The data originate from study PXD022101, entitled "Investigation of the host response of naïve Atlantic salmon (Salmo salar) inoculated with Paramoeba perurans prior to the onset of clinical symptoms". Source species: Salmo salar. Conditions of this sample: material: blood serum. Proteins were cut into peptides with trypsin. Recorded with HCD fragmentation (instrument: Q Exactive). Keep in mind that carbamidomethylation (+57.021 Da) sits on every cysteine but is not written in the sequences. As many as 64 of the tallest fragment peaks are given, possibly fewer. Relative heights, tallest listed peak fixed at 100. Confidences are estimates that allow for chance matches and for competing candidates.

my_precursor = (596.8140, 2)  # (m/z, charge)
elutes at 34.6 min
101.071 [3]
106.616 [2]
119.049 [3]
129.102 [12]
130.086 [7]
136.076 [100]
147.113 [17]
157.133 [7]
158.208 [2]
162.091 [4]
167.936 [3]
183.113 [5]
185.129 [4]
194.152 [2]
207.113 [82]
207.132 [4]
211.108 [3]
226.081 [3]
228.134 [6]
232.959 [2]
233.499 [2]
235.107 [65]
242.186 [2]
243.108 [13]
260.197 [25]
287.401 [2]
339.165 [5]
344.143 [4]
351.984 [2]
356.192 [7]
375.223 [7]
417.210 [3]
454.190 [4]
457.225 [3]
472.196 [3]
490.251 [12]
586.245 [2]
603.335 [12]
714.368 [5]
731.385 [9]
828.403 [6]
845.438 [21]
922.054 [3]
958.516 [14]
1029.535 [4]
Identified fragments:
147.113  y1+
260.197  y2+
375.223  y3+
490.251  y4+
603.335  y5+
731.385  y6+
845.438  y7+
958.516  y8+
235.107  b2+
129.102  y1-H2O+
130.086  y1-NH3+
242.186  y2-H2O+
714.368  y6-NH3+
828.403  y7-NH3+
207.113  a2+
157.133  int AL-CO
185.129  int AL
228.134  int LN
243.108  int NQ
344.143  int IDD
356.192  int LNQ
101.071  imm(Q)
136.076  imm(Y)
Candidate: YALNQIDDIK, probability 0.99
Formula: C53H85N13O18
Precursor mass error: -0.1 ppm
Intensity explained: 87%
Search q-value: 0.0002
Observed mass: 1191.613 Da